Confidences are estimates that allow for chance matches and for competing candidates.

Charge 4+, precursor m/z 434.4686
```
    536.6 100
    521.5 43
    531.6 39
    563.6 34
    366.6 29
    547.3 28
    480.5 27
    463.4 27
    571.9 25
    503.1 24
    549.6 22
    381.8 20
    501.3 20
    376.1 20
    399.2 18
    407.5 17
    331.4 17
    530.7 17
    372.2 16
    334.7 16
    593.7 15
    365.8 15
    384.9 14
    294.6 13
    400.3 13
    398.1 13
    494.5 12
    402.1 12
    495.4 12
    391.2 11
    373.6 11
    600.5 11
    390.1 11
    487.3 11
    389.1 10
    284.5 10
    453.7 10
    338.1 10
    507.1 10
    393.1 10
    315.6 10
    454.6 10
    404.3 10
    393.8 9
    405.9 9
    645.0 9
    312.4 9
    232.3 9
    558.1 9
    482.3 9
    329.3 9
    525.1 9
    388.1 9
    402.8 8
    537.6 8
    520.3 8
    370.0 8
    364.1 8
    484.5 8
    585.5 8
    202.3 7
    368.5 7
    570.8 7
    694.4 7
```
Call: KFNFHGNC[Carbamidomethyl]HYVLAK
Confidence: confident, 99%
PTMs: carbamidomethylation on C8
Elemental formula: C80H115N23O19S
Monoisotopic mass: 1733.8460 Da
Precursor error: -0.4 ppm
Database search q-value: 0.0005
Order taken from the database: F2-N3, F4-H5, G6-H9, Y10-V11, L12-K14
Interpreted peaks:
```
    536.6 100 y13^3
    521.5 43 ?
    531.6 39 y9^2
    563.6 34 ?
    366.6 29 ?
    547.3 28 ?
    480.5 27 ?
    463.4 27 ?
    571.9 25 b9^2
    503.1 24 y8^2 or b8^2
    549.6 22 ?
    381.8 20 ?
    501.3 20 ?
    376.1 20 ?
    399.2 18 ?
    407.5 17 ?
    331.4 17 y3
    530.7 17 ?
    372.2 16 b3-H2O
    334.7 16 ?
    593.7 15 ?
    365.8 15 ?
    384.9 14 ?
    294.6 13 ?
    400.3 13 ?
    398.1 13 ?
    494.5 12 ?
    402.1 12 ?
    495.4 12 ?
    391.2 11 ?
    373.6 11 ?
    600.5 11 ?
    390.1 11 b3
    487.3 11 ?
    389.1 10 ?
    284.5 10 ?
    453.7 10 ?
    338.1 10 ?
    507.1 10 ?
    393.1 10 ?
    315.6 10 ?
    454.6 10 ?
    404.3 10 ?
    393.8 9 ?
    405.9 9 ?
    645.0 9 ?
    312.4 9 ?
    232.3 9 ?
    558.1 9 ?
    482.3 9 ?
    329.3 9 ?
    525.1 9 ?
    388.1 9 ?
    402.8 8 ?
    537.6 8 ?
    520.3 8 ?
    370.0 8 ?
    364.1 8 ?
    484.5 8 ?
    585.5 8 ?
    202.3 7 ?
    368.5 7 ?
    570.8 7 ?
    694.4 7 ?
```

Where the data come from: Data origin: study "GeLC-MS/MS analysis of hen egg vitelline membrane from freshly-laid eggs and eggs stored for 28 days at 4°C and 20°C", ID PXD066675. Sample organism: Gallus gallus. Conditions of this sample: strain: Lohmann Tradition laying hens; material: egg vitelline membrane; time: 28 days storage; treatment: storage at 4 °C. Proteins were proteolysed with trypsin. Run on LTQ Orbitrap Velos. Fragments were measured at unit resolution, so match them within 0.5 m/z.